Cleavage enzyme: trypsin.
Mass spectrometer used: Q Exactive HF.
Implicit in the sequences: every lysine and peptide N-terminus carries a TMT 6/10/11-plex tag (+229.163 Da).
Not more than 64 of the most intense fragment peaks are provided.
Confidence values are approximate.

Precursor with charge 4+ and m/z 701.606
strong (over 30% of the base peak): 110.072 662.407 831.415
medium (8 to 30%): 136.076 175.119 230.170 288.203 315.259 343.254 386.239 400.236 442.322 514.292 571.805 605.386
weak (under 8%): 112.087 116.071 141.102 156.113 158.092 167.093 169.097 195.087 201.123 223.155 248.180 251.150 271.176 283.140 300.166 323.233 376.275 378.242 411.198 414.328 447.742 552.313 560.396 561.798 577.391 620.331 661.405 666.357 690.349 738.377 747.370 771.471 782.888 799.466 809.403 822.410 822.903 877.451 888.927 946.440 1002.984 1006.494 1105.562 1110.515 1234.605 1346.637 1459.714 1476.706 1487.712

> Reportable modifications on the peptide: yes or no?
No, none.

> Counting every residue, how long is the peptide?
22 residues.

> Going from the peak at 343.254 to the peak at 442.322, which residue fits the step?
A gap of 99.068 fits valine (V), residue mass 99.068.

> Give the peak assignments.
110.072 -> immonium H; 112.087 -> immonium R-NH3; 136.076 -> immonium Y; 141.102 -> PA-CO internal; 158.092 -> y1-NH3; 167.093 -> GH-CO internal; 169.097 -> PA internal; 175.119 -> y1; 195.087 -> GH internal; 223.155 -> HL-CO internal; 230.170 -> tag ion; 251.150 -> HL internal; 271.176 -> y2-NH3; 283.140 -> PAN internal; 288.203 -> y2; 315.259 -> a1; 343.254 -> b1; 400.236 -> b5++; 411.198 -> PANQ internal; 414.328 -> a2; 442.322 -> b2; 447.742 -> y7++; 514.292 -> b7++; 552.313 -> y4; 561.798 -> y9++; 571.805 -> b8++; 577.391 -> a3; 605.386 -> b3; 620.331 -> b9++; 662.407 -> b4; 690.349 -> y11++; 738.377 -> y6; 747.370 -> y12++; 771.471 -> a5; 782.888 -> y13++; 799.466 -> b5; 822.410 -> y14-H2O++; 822.903 -> y14-NH3++; 831.415 -> y14++; 877.451 -> y7-NH3; 888.927 -> y15++; 946.440 -> y16++; 1002.984 -> y17++; 1006.494 -> y8-NH3; 1105.562 -> y9-NH3; 1234.605 -> y10-NH3; 1476.706 -> y12-NH3

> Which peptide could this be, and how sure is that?
IVYGHLDDPANQEVERGETYLR, confident, 99%

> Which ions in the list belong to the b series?
b1, b2, b3, b4, b5, b7, b8 and b9.

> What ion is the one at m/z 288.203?
For m/z 288.203, the assignment is y2: the last 2 residues (LR), charge 1+.

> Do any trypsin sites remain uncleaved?
Cleavage did not occur after R16; the total is 1.